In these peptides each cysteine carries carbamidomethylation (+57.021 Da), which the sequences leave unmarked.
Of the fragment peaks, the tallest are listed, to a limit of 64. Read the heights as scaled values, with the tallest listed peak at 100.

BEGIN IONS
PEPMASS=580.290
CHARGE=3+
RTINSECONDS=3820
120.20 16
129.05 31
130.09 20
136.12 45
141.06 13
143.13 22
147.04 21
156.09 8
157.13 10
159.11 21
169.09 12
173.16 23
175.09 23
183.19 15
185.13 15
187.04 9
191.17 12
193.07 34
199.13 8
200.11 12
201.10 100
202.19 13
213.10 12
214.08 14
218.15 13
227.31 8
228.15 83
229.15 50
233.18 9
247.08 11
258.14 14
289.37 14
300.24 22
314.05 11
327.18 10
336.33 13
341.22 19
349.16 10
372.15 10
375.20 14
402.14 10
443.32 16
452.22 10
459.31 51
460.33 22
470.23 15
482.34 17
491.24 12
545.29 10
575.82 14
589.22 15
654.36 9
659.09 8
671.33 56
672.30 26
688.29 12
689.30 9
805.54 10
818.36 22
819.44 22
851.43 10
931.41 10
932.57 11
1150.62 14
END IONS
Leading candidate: DIAAAFGGGQYVHYAAK
Conf.: 0.99
Modifications: none
Share of listed intensity explained: 35%
Cleavages seen: 7 of 16
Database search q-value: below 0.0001
From protein: Diaminopimelate decarboxylase (lysA, Q9X5M1)
Protein positions: 81-97
Organism: Mycolicibacterium smegmatis
Order not shown by the fragments: D1-A3, A4-Q10, V12-H13
Fragment ions: y1 (147.04), y2 (218.15), y3 (289.37), y4 (452.22), y6 (688.29), y7 (851.43), b3 (300.24), y1-H2O (129.05), y2-H2O (200.11), y6-NH3 (671.33), a2 (201.10), y11²⁺ or b12²⁺ (575.82), y5 or b6 (589.22), y11 or b12 (1150.62), imm. F (120.20), imm. Y (136.12), y6-NH3+i (672.30)

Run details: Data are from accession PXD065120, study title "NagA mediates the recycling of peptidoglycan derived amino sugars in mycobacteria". The sample was taken from Mycolicibacterium smegmatis. Sample details: material: whole cells; medium: Middlebrook 7H9; time: mid-exponential phase (OD600 0.8); genotype: nagA deletion mutant. Protease for the digest: trypsin. Acquisition was done on Orbitrap Fusion. Fragment masses are of low resolution, good to about 0.5 m/z.